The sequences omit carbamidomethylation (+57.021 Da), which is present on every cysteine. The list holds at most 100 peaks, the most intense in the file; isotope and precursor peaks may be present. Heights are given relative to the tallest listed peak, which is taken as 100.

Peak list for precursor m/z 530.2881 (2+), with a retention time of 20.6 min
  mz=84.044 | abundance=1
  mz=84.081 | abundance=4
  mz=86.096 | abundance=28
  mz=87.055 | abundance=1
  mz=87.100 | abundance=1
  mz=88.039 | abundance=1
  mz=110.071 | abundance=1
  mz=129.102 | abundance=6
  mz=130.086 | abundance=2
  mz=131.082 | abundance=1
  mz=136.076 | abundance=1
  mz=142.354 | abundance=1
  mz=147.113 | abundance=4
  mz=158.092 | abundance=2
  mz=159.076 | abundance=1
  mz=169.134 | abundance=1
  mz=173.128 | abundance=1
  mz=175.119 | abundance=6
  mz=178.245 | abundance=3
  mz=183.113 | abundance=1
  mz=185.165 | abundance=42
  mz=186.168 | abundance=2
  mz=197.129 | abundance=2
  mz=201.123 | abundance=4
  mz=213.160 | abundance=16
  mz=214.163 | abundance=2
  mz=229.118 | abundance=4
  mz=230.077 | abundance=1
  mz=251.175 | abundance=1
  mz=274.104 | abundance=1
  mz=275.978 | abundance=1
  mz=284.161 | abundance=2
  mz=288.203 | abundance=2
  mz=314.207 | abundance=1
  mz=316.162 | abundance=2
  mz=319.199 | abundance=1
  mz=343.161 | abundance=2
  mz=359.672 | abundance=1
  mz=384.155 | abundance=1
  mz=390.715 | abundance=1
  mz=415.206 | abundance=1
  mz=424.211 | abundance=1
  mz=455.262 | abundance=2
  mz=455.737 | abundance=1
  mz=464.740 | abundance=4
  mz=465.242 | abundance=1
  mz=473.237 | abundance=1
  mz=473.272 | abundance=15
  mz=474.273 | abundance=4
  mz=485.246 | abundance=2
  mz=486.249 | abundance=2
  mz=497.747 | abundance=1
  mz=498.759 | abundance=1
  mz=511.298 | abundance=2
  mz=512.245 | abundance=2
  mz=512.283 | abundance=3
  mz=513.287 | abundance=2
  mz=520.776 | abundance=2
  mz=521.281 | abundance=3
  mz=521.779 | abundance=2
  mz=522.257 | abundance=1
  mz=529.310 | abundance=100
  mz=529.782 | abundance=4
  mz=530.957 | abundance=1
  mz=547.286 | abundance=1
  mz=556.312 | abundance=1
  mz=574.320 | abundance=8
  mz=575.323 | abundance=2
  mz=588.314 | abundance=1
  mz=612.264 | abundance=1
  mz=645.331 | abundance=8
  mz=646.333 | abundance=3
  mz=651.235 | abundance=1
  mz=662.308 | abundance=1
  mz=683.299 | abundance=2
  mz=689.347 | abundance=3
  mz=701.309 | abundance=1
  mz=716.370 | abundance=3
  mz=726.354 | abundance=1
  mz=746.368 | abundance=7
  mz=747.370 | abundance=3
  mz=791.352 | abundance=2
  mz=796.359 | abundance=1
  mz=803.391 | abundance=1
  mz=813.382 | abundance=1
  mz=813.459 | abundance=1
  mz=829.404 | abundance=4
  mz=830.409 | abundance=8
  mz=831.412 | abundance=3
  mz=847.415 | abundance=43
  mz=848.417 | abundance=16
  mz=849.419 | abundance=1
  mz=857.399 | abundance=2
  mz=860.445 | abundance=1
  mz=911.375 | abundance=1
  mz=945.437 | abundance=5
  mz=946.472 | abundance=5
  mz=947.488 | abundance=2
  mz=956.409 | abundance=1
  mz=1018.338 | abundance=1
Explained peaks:
| m/z | ion |
|---|---|
| 147.113 | y1 +K |
| 319.199 | y3 +TA |
| 473.272 | y5 +PG |
| 574.320 | y6 +T |
| 689.347 | y7 +D |
| 746.368 | y8 +G |
| 847.415 | y9 +T |
| 424.211 | y9++ |
| 213.160 | b2 +IV |
| 314.207 | b3 +T |
| 129.102 | y1-H2O |
| 130.086 | y1-NH3 |
| 201.123 | y2-NH3 |
| 455.262 | y5-H2O |
| 556.312 | y6-H2O |
| 829.404 | y9-H2O |
| 415.206 | y9-H2O++ |
| 464.740 | y10-H2O++ |
| 185.165 | a2 |
| 521.281 | p-H2O++ |
| 131.082 | internal TG-CO |
| 159.076 | internal TG |
| 274.104 | internal TGD |
| 84.081 | imm(K-NH3) |
| 86.096 | imm(L/I) |
| 88.039 | imm(D) |
| 87.100 | imm(L/I) 13C |
| 186.168 | a2 13C |
| 214.163 | b2 13C |
| 465.242 | y10-H2O++ 13C |
| 474.273 | y5 13C |
| 521.779 | p-H2O++ 13C |
| 575.323 | y6 13C |
| 747.370 | y8 13C |
| 848.417 | y9 13C |
| 849.419 | y9 13C2 |
Match: IVTGDTPGTAK, 99%
Precursor error: +0.8 ppm | Measured neutral mass: 1058.562 Da
Likely interfering peptide: IDNAGNGEIR (2+, m/z 529.76): y1 175.119, b2 229.118, y2 288.203, b3 343.161, y5 588.314, y6 645.331, y7 716.370, y8 830.409, y9 945.437

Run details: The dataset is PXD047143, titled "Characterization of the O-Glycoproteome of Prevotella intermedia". Species: Prevotella intermedia ATCC 25611 = DSM 20706. Conditions of this sample: strain: ATCC 25611. Peptides were generated by digestion with trypsin. The data come from Orbitrap Fusion Lumos.